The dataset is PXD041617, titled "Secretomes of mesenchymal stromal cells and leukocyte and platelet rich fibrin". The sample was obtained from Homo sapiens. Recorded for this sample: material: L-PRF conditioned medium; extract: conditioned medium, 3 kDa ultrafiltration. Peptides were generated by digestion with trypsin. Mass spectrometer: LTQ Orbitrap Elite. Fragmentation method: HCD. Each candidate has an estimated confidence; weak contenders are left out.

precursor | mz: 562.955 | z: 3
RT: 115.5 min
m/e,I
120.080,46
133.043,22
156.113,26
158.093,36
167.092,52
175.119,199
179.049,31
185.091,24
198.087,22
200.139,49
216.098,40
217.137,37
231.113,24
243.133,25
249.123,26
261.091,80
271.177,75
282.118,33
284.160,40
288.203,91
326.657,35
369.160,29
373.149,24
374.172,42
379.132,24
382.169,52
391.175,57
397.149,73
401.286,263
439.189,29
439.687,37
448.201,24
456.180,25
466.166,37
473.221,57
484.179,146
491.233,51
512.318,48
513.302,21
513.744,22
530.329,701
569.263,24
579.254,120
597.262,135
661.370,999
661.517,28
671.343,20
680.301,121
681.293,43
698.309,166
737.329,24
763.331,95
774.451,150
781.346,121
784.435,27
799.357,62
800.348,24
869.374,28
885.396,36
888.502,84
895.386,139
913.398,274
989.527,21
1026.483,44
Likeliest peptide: [+57.0215]-DSHSLTTNIMEILR - 55%; DSH[+57.0215]SLTTNIMEILR - 15%
The doubt is over which residue is modified.
Precursor neutral mass: 1685.843 Da
Identified fragments for the leading candidate:
y1-NH3: 158.093
y1: 175.119
internal-TN-H2O: 198.087
internal-TN: 216.098
internal-EI: 243.133
internal-ME: 261.091
y2-NH3: 271.177
y2: 288.203
internal-IME: 374.172
b3-H2O: 379.132
b7-H2O 2+: 391.175
b3: 397.149
y3: 401.286
b8-H2O 2+: 448.201
a4: 456.180
b4-H2O: 466.166
b4: 484.179
y4-H2O: 512.318
y4-NH3: 513.302
b9 2+: 513.744
y4: 530.329
a5: 569.263
b5-H2O: 579.254
b5: 597.262
y5: 661.370
b6-H2O: 680.301
b6: 698.309
y6: 774.451
b7-H2O: 781.346
b7: 799.357
y7: 888.502
b8-H2O: 895.386
b8: 913.398
b9: 1026.483